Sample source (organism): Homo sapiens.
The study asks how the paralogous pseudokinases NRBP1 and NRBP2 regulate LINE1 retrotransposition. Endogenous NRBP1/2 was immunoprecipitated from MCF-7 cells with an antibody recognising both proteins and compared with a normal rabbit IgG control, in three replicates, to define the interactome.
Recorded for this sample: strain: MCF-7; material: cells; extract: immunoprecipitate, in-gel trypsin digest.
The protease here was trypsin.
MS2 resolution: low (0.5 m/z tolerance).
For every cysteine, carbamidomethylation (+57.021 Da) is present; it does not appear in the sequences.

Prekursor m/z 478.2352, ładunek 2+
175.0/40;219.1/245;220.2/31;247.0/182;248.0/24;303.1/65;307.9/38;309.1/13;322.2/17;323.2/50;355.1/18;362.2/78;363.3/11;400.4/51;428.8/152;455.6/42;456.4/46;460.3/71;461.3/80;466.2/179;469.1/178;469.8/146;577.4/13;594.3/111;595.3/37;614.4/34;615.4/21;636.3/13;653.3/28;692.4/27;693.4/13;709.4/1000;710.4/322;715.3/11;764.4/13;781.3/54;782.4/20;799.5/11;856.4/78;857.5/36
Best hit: VFDQYQR
Reliability: 99%
Molecular formula: C43H62N12O13
Calculated monoisotopic mass: 954.4559 Da
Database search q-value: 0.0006
Protein's organism: Homo sapiens
Order not fixed by the main ion series: none
Fragment ions:
175.0	y_1
303.1	y_2
466.2	y_3
594.3	y_4
709.4	y_5
856.4	y_6
428.8	y_6++
247.0	b_2
362.2	b_3
653.3	b_5
781.3	b_6
219.1	a_2
469.1	precursor-H2O++
363.3	b_3 iso1
595.3	y_4 iso1
710.4	y_5 iso1
782.4	b_6 iso1
857.5	y_6 iso1